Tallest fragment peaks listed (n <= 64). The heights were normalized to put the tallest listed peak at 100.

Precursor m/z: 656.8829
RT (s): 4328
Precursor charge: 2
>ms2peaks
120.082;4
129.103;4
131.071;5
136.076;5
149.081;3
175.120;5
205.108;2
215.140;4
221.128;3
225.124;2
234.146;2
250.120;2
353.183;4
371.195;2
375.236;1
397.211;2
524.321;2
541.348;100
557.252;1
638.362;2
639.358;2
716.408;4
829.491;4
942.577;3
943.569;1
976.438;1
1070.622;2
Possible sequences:
- EIQLLNNISLR (near certain, 99%)
PTMs: none
Theoretical neutral mass: 1311.7510 Da
Mass error: +0.2 ppm
Intensity explained: 17%
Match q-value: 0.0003
Taxon: Plasmodium falciparum
Order not fixed by the main ion series: E1-Q3, N6-I8, S9-L10
Annotation: 175.12 [y_1], 215.14 [a_2], 225.12 [b_2-H2O], 353.18 [b_3-H2O], 371.20 [b_3], 375.24 [y_3], 716.41 [y_6], 829.49 [y_7], 942.58 [y_8]

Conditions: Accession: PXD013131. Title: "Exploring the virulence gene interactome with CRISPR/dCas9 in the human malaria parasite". Taxonomy: Plasmodium falciparum 3D7. Experimental condition: strain: 3D7. Protease used: trypsin. Instrument = Q Exactive HF-X; fragmentation = HCD.